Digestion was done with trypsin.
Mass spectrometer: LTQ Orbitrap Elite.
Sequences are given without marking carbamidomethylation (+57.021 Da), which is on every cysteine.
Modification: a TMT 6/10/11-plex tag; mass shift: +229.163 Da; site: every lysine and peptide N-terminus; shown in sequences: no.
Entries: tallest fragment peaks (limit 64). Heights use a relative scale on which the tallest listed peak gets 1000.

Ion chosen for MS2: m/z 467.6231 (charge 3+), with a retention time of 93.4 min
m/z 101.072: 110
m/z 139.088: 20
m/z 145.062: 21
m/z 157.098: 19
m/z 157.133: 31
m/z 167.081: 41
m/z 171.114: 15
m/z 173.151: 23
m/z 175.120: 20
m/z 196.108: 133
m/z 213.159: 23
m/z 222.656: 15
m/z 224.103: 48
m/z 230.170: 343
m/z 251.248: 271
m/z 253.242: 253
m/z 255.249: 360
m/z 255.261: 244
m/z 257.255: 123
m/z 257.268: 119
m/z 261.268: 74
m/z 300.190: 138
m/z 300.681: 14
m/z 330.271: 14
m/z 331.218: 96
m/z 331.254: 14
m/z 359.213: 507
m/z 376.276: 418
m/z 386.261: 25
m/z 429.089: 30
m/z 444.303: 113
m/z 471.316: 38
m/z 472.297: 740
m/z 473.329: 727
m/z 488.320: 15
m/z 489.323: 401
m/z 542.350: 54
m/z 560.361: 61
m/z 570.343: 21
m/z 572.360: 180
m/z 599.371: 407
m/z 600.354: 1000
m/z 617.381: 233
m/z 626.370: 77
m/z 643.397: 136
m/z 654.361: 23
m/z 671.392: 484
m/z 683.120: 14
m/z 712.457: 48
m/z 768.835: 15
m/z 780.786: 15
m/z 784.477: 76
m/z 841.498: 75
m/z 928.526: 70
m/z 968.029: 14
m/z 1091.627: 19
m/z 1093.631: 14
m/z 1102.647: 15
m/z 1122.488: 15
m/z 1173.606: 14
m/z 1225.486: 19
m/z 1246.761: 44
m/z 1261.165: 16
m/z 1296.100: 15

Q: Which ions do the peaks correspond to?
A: 376.276 y1 +K; 473.329 y2 +P; 560.361 y3 +S; 617.381 y4 +G; 359.213 b1 +E; 472.297 b2 +L; 600.354 b3 +Q; 671.392 b4 +A; 784.477 b5 +L; 841.498 b6 +G; 928.526 b7 +S; 542.350 y3-H2O; 599.371 y4-H2O; 300.190 y4-H2O^2+; 300.681 y4-NH3^2+; 712.457 y5-H2O; 654.361 b4-NH3; 331.218 a1; 444.303 a2; 572.360 a3; 643.397 a4; 145.062 int. GS; 171.114 int. LG; 101.072 imm(Q); 230.170 cleaved tag

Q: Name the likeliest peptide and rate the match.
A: ELQALGSPK 99%

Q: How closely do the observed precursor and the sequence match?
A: The error is +2.4 ppm relative to the theoretical m/z of 467.6220.